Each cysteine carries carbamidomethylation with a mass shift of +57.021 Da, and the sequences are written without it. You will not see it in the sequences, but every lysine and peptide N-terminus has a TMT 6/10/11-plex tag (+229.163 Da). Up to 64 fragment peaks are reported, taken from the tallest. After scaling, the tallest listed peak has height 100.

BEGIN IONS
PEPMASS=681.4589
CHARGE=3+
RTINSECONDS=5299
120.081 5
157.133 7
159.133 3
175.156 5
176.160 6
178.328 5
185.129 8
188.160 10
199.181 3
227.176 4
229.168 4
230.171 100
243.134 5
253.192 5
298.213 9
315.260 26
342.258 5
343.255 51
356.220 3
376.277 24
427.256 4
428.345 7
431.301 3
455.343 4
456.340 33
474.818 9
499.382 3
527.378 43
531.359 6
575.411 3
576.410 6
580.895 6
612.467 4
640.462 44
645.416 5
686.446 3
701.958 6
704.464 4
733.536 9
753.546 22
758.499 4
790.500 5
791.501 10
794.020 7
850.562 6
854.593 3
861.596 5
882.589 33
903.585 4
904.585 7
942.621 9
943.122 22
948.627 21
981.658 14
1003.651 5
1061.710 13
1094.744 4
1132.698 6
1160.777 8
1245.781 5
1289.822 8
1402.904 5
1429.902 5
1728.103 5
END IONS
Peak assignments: 376.277 is y1 +K, 733.536 is y2 +K, 861.596 is y3 +Q, 431.301 is y3++, 948.627 is y4 +S, 474.818 is y4++, 1061.710 is y5 +L, 531.359 is y5++, 1160.777 is y6 +V, 580.895 is y6++, 1289.822 is y7 +E, 645.416 is y7++, 1402.904 is y8 +L, 701.958 is y8++, 758.499 is y9++ +L, 794.020 is y10++ +A, 850.562 is y11++ +I, 343.255 is b1 +L, 456.340 is b2 +I, 527.378 is b3 +A, 640.462 is b4 +L, 753.546 is b5 +L, 882.589 is b6 +E, 981.658 is b7 +V, 1094.744 is b8 +L, 315.260 is a1, 428.345 is a2, 499.382 is a3, 612.467 is a4, 854.593 is a6, 157.133 is int(IA-CO), 185.129 is int(IA), 199.181 is int(LL-CO), 227.176 is int(LL), 243.134 is int(LE), 298.213 is int(IAL), 356.220 is int(LLE), 427.256 is int(ALLE), 686.446 is int(LSQK), 230.171 is whole tag
ID: LIALLEVLSQKK (99%)
Chemical formula: C87[13C]12H175N18[15N]3O23
Mass error: +3.2 ppm
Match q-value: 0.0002
Observed mass: 2041.355 Da
Stretches of unproven order: none

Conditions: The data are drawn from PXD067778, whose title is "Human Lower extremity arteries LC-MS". Sample origin: Homo sapiens. Recorded for this sample: material: lower extremity artery. Cleavage enzyme: trypsin. Instrument: TripleTOF 5600, HCD.